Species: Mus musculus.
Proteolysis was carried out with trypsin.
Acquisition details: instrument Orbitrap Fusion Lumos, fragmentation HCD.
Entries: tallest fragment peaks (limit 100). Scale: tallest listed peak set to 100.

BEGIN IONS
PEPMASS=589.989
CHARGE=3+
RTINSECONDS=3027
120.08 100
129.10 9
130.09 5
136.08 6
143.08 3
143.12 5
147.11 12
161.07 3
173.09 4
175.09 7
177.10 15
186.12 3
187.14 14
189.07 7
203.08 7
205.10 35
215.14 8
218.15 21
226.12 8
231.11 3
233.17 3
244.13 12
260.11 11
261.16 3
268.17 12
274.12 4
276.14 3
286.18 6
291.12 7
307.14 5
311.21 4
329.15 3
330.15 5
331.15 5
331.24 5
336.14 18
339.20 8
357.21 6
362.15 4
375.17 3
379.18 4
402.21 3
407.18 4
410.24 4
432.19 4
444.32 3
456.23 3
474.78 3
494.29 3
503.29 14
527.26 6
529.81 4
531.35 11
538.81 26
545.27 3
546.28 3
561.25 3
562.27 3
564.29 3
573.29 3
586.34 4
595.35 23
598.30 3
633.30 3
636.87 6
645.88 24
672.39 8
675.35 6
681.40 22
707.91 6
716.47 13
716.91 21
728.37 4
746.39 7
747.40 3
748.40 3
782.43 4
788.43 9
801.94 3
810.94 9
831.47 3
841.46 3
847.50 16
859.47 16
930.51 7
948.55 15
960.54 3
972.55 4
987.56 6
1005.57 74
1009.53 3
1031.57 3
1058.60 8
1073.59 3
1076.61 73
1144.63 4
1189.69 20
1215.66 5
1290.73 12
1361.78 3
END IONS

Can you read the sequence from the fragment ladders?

Precursor record: m/z 589.989 | charge 3+ | neutral mass 1766.945 Da.

y ladder from the C-terminus, baseline water + proton = 19.018:
y1 147.11: +128.09 = K
y2 218.15: +71.04 = A
y3 331.24: +113.09 = L/I
y4 444.32: +113.08 = L/I
y5 531.35: +87.03 = S
y6 716.47: +185.12 = K(+57.02)
y7 847.50: +131.03 = M
y8 948.55: +101.05 = T
y9 1005.57: +57.02 = G
y10 1076.61: +71.04 = A
y11 1189.69: +113.08 = L/I
y12 1290.73: +101.04 = T
y13 1361.78: +71.05 = A
Last y -> MH+ (whole peptide): 406.17 = a stretch of undetermined residues

For the b series, read from the N-terminus and start from a proton (1.007):
b2 205.10: +204.09 = perhaps F + G (order unknown)
b3 336.14: +131.04 = M
b4 407.18: +71.04 = A

Reading, N- to C-terminus: [204.09]MAATLAGTMK[+57.0215]SLLAK (unresolved stretches are given as masses). Any L could be I.

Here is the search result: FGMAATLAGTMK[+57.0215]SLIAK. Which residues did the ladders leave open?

204.09 = FG (calculated 204.090)
Peptide mass: 1766.942 Da (calculated).

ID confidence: probable
Assignments: 120.08 imm(F), 1005.57 y9, 1076.61 y10, 205.10 b2, 538.81 y10++, 645.88 y12++, 595.35 y11++, 681.40 y13++, 716.91 y14++, 218.15 y2, 1189.69 y11, 336.14 b3, 847.50 y7, 177.10 a2, 948.55 y8, 187.14 int TL-CO, 503.29 y9++, 716.47 y6, 244.13 int AAT, 268.17 int ATL-H2O, 1290.73 y12, 147.11 y1, 260.11 int GMA, 531.35 y5, 810.94 y16++, 129.10 y1-H2O, 215.14 int TL, 672.39 y13-H2O++, 226.12 int AAT-H2O, 1058.60 y10-H2O, 175.09 int MA-CO, 203.08 int MA, 189.07 int GM, 357.21 int AATL, 286.18 int ATL, 636.87 y12-H2O++, 987.56 y9-H2O, 707.91 y14-H2O++, 331.24 y3, 130.09 y1-NH3, 782.43 y15++, 529.81 y10-H2O++, 407.18 b4, 173.09 int AT, 274.12 int MAA, 586.34 y11-H2O++, 379.18 a4, 1361.78 y13, 494.29 y9-H2O++, 161.07 int GM-CO, 444.32 y4, 143.08 int AA, 375.17 int MAAT, 561.25 b6-H2O, 474.78 y8++, 801.94 y16-H2O++